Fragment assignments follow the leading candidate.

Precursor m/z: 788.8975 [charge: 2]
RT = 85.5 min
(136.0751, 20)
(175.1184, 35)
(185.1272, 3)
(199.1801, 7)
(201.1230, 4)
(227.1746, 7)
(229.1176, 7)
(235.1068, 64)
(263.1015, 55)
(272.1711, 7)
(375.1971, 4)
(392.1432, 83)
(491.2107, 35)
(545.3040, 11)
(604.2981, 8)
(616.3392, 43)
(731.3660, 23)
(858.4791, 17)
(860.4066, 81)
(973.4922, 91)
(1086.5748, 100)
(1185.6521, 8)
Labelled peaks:
y10+: 1086.5748
y9+: 973.4922
b3+: 392.1432
y8+: 860.4066
a2+: 235.1068
b2+: 263.1015
y6+: 616.3392
b4+: 491.2107
y1+: 175.1184
y7+: 731.3660
y5+: 545.3040
y11+: 1185.6521
b5+: 604.2981
int. EV: 229.1176
int. LI-CO: 199.1801
int. LI: 227.1746
int. EV-CO: 201.1230
y3+: 375.1971
int. LA: 185.1272
Putative peptide: N(+0.98)FEVLIEDAGLAER - firm, 98%
PTMs: deamidation on N1; Chemical formula: C69H109N17O25; Calculated mass: 1575.7781 Da; Intensity explained: 94%; Order not fixed by the main ion series: N1-F2, G10-L11, A12-E13

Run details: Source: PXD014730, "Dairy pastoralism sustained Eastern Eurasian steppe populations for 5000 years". Digestion protease: trypsin. Data were collected on Q Exactive.